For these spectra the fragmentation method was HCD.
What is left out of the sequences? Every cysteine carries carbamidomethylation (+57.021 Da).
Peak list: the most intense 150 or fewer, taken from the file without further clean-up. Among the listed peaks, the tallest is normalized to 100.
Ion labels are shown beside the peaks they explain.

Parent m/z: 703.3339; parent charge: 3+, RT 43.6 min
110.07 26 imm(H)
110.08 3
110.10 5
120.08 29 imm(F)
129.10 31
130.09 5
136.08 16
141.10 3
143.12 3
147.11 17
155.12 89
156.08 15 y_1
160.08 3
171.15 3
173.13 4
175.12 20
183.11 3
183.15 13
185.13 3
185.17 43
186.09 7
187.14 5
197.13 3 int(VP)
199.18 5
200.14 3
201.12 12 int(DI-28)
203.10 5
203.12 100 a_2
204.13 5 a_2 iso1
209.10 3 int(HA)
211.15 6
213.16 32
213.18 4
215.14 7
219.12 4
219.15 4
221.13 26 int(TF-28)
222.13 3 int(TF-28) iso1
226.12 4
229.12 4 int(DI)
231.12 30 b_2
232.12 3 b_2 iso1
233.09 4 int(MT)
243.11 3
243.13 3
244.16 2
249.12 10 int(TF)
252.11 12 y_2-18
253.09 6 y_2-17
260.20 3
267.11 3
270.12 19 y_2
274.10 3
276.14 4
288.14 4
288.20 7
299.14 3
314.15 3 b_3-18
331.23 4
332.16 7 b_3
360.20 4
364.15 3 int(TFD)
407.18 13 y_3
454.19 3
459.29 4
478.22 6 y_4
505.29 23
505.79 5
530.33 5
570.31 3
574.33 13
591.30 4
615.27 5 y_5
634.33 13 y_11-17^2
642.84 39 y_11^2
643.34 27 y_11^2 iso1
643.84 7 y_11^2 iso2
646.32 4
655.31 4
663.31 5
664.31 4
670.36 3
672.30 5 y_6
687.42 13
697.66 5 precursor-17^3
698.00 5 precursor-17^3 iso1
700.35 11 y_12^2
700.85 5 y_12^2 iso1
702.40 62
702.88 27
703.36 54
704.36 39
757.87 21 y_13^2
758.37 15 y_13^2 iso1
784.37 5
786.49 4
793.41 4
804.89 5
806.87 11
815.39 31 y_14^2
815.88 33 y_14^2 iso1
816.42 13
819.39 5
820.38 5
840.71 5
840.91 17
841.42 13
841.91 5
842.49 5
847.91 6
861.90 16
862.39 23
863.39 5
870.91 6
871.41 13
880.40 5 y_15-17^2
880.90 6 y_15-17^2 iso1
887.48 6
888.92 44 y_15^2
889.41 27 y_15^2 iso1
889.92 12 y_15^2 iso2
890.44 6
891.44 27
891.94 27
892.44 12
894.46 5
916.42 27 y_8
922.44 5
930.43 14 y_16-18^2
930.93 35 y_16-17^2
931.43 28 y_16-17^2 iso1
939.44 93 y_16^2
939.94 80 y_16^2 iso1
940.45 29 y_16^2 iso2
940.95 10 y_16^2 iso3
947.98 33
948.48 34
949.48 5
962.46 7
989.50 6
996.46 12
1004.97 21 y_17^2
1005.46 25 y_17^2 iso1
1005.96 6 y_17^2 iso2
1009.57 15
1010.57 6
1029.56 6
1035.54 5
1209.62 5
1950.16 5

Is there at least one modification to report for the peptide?
No modifications to list.

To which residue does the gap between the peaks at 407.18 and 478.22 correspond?
Gap: 71.04 | Match: alanine (A) | Residue mass: 71.04

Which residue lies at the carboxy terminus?
Histidine, i.e. H.

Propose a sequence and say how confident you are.
VMTFDDDIRVPFGHAHNH (very strong, 99%)

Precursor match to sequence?
The calculated value is m/z 703.3304, and the resulting error is +5.0 ppm.